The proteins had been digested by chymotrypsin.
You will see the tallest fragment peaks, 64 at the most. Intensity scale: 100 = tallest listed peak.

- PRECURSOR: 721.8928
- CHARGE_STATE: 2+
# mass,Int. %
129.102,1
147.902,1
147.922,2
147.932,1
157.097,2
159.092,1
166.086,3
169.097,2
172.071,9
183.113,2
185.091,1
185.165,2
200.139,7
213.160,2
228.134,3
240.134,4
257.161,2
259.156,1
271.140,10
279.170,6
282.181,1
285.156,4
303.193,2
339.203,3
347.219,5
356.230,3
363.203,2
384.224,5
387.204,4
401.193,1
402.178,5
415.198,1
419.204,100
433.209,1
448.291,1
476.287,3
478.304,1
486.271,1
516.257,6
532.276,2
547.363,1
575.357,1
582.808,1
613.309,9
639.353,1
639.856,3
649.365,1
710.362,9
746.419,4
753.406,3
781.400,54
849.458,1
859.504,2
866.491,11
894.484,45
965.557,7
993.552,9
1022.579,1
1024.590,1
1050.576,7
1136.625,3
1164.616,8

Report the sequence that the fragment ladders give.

A precursor at m/z 721.8928 with charge 2+ means a neutral mass of 1441.771 Da.

Series: y; read from: C-terminus; start: water plus a proton (19.018):
y1 166.086: +147.068 = F
y2 279.170: +113.084 = L/I
y 1024.590: +745.420 = an unread stretch
Spacing between the final y ion and MH+: 418.19 = an unread stretch

We read the b series from the N-terminus, starting from a proton (1.007):
b 419.204: +418.197 = an unread stretch
b 516.257: +97.053 = P
b 613.309: +97.052 = P
b 710.362: +97.053 = P
b 781.400: +71.038 = A
b 894.484: +113.084 = L/I
b 993.552: +99.068 = V
b 1050.576: +57.024 = G
b 1164.616: +114.040 = N
End of the b ladder to MH+ - H2O: 260.15 = a mass that would fit F + L/I

That gives [418.197 Da]PPPALVGNLF; these steps do not settle the rest. I and L are not distinguished.

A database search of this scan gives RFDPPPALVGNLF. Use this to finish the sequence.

RFD accounts for the 418.197 gap (calc. 418.196).
The peptide's calculated mass is 1441.772 Da.

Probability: 99%
Peak identities: 419.204 is b3+, 781.400 is b7+, 894.484 is b8+, 866.491 is a8+, 271.140 is internal VGN, 613.309 is b5+, 993.552 is b9+, 172.071 is internal GN, 710.362 is b6+, 1164.616 is b11+, 1050.576 is b10+, 965.557 is a9+, 200.139 is internal NL-CO, 516.257 is b4+, 279.170 is y2+, 402.178 is b3-NH3+, 384.224 is internal LVGN, 285.156 is internal GNL, 166.086 is y1+, 476.287 is internal PPPAL, 753.406 is a7+, 1136.625 is a11+, 228.134 is internal NL, 185.165 is internal LV-CO, 157.097 is internal VG, 213.160 is internal LV, 363.203 is internal PPPA, 532.276 is y5-NH3+, 169.097 is internal PA, 282.181 is internal PAL, 582.808 is b11++, 1024.590 is y10+, 129.102 is internal VG-CO, 433.209 is y4-NH3+, 1022.579 is a10+, 401.193 is b3-H2O+, 639.353 is b12++, 575.357 is internal PPPALV, 478.304 is internal PPALV